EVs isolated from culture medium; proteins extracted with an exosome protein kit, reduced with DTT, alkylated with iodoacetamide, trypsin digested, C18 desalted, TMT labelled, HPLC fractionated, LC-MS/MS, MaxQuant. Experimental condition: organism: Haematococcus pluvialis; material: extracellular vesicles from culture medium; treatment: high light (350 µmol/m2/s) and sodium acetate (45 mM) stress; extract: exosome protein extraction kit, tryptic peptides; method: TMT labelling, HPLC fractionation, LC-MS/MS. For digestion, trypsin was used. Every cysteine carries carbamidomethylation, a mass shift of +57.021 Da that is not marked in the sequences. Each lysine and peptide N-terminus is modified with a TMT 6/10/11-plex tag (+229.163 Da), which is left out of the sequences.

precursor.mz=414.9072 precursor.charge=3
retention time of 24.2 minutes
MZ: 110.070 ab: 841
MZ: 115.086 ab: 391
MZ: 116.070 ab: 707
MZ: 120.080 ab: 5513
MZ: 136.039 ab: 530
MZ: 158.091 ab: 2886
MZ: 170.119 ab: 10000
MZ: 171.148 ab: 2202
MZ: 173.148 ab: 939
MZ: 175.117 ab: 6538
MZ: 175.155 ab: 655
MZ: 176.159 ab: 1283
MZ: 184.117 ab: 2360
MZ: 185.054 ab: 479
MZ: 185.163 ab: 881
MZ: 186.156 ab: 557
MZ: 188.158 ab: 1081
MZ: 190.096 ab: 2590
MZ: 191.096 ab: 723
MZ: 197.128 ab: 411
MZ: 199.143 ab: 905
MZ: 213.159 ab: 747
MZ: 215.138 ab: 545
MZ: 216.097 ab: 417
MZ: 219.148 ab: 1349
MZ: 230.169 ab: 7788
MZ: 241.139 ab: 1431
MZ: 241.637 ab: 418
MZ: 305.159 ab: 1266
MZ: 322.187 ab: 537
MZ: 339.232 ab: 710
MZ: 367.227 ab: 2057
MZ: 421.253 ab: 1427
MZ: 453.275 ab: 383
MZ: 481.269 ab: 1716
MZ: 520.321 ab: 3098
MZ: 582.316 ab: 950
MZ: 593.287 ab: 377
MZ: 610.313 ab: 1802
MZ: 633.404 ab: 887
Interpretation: HNEIVVFR (0.99)
Mods: only the fixed ones
Formula: C54[13C]4H92N15[15N]O14
Calculated monoisotopic mass: 1241.7083 Da
Mass error: -6.9 ppm
Matched intensity: 67%
Cleavages seen: 7 of 7
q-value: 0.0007
Peak labels:
MZ: 110.070 ab: 841 ann: immonium H
MZ: 115.086 ab: 391 ann: unknown
MZ: 116.070 ab: 707 ann: unknown
MZ: 120.080 ab: 5513 ann: immonium F
MZ: 136.039 ab: 530 ann: unknown
MZ: 158.091 ab: 2886 ann: y1-NH3
MZ: 170.119 ab: 10000 ann: unknown
MZ: 171.148 ab: 2202 ann: internal VV-CO
MZ: 173.148 ab: 939 ann: unknown
MZ: 175.117 ab: 6538 ann: y1
MZ: 175.155 ab: 655 ann: unknown
MZ: 176.159 ab: 1283 ann: unknown
MZ: 184.117 ab: 2360 ann: b1²⁺
MZ: 185.054 ab: 479 ann: unknown
MZ: 185.163 ab: 881 ann: internal IV-CO
MZ: 186.156 ab: 557 ann: unknown
MZ: 188.158 ab: 1081 ann: unknown
MZ: 190.096 ab: 2590 ann: unknown
MZ: 191.096 ab: 723 ann: unknown
MZ: 197.128 ab: 411 ann: unknown
MZ: 199.143 ab: 905 ann: internal VV
MZ: 213.159 ab: 747 ann: internal IV
MZ: 215.138 ab: 545 ann: unknown
MZ: 216.097 ab: 417 ann: unknown
MZ: 219.148 ab: 1349 ann: unknown
MZ: 230.169 ab: 7788 ann: tag ion
MZ: 241.139 ab: 1431 ann: b2²⁺
MZ: 241.637 ab: 418 ann: unknown
MZ: 305.159 ab: 1266 ann: y2-NH3
MZ: 322.187 ab: 537 ann: y2
MZ: 339.232 ab: 710 ann: a1
MZ: 367.227 ab: 2057 ann: b1
MZ: 421.253 ab: 1427 ann: y3
MZ: 453.275 ab: 383 ann: a2
MZ: 481.269 ab: 1716 ann: b2
MZ: 520.321 ab: 3098 ann: y4
MZ: 582.316 ab: 950 ann: a3
MZ: 593.287 ab: 377 ann: b3-NH3
MZ: 610.313 ab: 1802 ann: b3
MZ: 633.404 ab: 887 ann: y5